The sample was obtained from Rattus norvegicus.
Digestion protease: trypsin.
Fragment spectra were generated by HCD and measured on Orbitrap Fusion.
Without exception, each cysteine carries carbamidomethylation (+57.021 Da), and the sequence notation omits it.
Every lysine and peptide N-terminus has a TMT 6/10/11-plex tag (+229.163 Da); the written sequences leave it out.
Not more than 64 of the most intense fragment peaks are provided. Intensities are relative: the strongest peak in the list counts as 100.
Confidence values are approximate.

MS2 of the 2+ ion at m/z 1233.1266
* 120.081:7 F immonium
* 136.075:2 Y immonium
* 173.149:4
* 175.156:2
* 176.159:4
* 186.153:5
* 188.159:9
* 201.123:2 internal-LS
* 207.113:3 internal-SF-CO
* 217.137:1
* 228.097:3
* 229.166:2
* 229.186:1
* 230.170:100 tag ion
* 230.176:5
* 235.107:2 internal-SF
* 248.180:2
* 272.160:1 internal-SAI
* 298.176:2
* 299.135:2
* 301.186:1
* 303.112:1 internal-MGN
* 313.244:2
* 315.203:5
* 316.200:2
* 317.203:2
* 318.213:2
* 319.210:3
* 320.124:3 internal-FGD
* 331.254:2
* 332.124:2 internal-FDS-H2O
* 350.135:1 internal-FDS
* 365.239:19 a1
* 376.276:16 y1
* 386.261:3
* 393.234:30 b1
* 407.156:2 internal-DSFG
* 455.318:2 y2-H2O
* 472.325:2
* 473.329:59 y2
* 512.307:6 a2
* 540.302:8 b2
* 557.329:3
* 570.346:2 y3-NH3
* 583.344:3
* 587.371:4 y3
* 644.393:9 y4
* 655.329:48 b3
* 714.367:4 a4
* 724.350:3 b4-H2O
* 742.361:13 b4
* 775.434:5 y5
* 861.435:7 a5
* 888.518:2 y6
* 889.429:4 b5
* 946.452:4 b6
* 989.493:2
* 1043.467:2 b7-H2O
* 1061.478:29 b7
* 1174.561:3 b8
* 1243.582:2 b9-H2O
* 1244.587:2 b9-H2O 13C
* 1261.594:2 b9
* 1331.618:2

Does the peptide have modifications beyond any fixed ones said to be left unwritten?
None to report.

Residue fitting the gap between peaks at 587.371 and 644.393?
Delta = 57.022; match: glycine (G) (residue mass 57.021).

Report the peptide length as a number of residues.
Residue count: 19.

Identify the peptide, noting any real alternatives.
YFDSFGDLSSASAIMGNPK 99%

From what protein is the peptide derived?
Hemoglobin subunit beta-1 (Hbb, P02091), residues 42 to 60 (other genes whose proteins hold it: 1).

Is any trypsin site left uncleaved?
No, none.